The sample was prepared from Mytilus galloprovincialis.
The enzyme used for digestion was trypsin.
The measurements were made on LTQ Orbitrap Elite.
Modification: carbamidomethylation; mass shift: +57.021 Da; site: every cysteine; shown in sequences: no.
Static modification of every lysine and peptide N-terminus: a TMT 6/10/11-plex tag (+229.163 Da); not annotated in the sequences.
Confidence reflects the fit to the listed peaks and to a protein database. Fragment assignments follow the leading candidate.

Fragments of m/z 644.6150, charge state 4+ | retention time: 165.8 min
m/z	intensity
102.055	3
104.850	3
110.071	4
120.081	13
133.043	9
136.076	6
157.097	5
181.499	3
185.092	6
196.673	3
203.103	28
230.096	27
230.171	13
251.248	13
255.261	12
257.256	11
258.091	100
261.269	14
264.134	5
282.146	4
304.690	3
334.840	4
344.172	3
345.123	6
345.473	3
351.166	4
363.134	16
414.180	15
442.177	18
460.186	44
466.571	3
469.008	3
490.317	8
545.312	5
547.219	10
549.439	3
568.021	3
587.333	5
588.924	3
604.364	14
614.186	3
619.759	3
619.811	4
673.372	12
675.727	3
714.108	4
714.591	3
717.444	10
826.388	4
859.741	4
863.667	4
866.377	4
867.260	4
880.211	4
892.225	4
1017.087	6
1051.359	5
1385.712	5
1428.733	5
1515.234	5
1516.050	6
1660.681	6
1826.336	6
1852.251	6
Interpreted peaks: 490.317 (y2 +NK); 604.364 (y3 +N); 717.444 (y4 +L); 673.372 (b4); 587.333 (y3-NH3); 102.055 (immonium E); 120.081 (immonium F); 136.076 (immonium Y); 230.171 (whole tag)
Proposed sequence: LSQDFFKEEYILNNK
Posterior probability: 0.90
Elemental formula: C111[13C]12H190N23[15N]3O33; Error: +0.3 ppm; Share of listed intensity explained: 15%; Species: Mytilus galloprovincialis; Residues the ladder does not order: L1-D4, F5-I11, N14-K15